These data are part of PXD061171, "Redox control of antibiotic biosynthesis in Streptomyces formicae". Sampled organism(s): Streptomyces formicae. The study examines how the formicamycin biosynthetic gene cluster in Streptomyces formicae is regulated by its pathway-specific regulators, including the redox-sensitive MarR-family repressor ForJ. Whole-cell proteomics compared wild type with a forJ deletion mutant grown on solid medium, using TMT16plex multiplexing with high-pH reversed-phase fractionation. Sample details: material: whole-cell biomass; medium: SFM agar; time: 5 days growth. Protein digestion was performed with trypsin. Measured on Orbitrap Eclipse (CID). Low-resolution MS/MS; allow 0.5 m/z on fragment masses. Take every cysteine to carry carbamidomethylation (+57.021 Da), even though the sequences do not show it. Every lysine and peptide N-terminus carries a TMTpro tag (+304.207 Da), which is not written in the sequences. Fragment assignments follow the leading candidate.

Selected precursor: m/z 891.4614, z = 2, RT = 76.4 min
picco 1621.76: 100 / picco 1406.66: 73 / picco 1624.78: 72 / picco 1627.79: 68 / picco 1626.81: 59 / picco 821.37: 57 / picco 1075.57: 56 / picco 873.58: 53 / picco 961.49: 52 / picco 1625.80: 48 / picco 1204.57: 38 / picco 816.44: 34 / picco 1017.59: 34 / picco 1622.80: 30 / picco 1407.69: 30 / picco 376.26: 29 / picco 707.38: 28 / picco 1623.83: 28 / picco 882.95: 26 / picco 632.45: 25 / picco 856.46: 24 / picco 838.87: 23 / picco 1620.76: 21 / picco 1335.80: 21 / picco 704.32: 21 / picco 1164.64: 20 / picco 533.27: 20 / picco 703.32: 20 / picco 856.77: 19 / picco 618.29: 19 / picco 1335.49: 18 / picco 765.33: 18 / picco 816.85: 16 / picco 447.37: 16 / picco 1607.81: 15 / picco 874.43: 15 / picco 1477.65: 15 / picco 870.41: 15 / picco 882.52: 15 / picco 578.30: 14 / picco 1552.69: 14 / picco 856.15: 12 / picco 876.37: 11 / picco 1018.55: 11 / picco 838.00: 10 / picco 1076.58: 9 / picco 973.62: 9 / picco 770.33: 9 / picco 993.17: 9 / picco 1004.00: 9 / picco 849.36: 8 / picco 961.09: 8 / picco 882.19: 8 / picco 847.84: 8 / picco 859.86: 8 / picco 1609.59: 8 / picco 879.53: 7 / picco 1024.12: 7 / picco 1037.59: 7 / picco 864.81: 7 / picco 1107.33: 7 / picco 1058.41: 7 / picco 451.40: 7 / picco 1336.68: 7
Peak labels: y5 at 618.29; y6 +F at 765.33; y8 +PV at 961.49; y9 +N at 1075.57; y10 +E at 1204.57; y12 +AM at 1406.66; b1 +A at 376.26; b2 +A at 447.37; b3 +M at 578.30; b4 +E at 707.38; b5 +N at 821.37; b7 +PV at 1017.59; b8 +F at 1164.64; b12 at 1607.81; y9-NH3 at 1058.41; prec-H2O++ at 882.52; b7 isotope at 1018.55; y9 isotope at 1076.58
Assignment: AAMENPVFNEISR
Confidence in the match: confident
Competing matches: none close
Mods: only the fixed ones
Elemental formula: C71[13C]7H125N19[15N]2O24S
Calculated mass: 1780.9103 Da
Precursor mass error: -1.1 ppm
Explained intensity: 34%
Bonds covered: 8 of 12
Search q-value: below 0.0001
Observed mass: 1780.908 Da
Stretches of unproven order: P6-V7, N9-S12